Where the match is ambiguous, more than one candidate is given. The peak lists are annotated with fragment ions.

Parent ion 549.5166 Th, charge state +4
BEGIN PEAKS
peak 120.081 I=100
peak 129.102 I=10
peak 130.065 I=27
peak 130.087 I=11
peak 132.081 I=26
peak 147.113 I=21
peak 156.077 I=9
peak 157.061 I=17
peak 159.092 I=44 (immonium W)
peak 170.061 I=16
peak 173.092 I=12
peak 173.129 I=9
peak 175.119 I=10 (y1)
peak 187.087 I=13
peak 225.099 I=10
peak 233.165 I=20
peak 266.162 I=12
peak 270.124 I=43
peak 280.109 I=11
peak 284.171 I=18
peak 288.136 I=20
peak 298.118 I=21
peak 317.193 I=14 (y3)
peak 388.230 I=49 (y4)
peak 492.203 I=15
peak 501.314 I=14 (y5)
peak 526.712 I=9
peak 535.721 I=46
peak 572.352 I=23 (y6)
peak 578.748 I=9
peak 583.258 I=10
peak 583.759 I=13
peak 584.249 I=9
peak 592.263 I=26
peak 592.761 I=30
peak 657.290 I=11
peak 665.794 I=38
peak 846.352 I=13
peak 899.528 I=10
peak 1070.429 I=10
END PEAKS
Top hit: WSLVGEHNMHN(deam)GLM(ox)AIAAAR (prob. 65%); or WSLVGEHN(deam)MHNGLM(ox)AIAAAR (prob. 15%); or WSLVGEHN(deam)M(ox)HNGLMAIAAAR (prob. 5%)
Protein: UDP-N-acetylmuramate--L-alanyl-gamma-D-glutamyl-meso-2,6-diaminoheptandioate ligase (mpl, P37773) | Protein's organism: Escherichia coli | Neutral mass: 2194.037 Da

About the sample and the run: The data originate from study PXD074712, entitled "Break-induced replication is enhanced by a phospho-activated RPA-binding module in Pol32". Species listed for the study: Escherichia coli and Saccharomyces cerevisiae. Recorded for this sample: material: recombinant Trx-Pol32 RBM (aa 248-264) fusion protein expressed in E. coli; treatment: in vitro kinase reaction with TAP-tagged Cka2. For digestion, trypsin was used. Spectra were recorded on Orbitrap Exploris 480 using HCD fragmentation.